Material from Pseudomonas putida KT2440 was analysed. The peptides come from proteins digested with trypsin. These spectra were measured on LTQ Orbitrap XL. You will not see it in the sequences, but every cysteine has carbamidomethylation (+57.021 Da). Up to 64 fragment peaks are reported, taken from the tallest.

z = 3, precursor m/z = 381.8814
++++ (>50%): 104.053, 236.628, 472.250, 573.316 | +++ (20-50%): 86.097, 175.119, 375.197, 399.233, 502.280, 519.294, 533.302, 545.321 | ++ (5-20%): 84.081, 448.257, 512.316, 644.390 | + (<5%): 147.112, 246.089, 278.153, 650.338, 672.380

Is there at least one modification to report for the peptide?
No reportable modification.

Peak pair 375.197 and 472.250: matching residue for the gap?
Spacing 97.053 -> proline (P), residue mass 97.053.

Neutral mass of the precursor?
The m/z less the proton mass (1.00728), all multiplied by 3, is 1142.622 Da.

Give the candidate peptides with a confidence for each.
- RMTIAVPAER, probability 99%

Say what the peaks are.
* 86.097 = imm L/I
* 104.053 = imm M
* 175.119 = y(1)
* 236.628 = y(4)^2+
* 278.153 = b(5)-18^2+
* 375.197 = y(3)
* 472.250 = y(4)
* 502.280 = b(4)
* 545.321 = a(5)
* 573.316 = b(5)
* 644.390 = a(6)
* 672.380 = b(6)
Probable co-eluting peptide: GGMAGLMK [z=2] - y(1) 147.112, b(3) 246.089, y(4) 448.257, y(5) 519.294, y(6) 650.338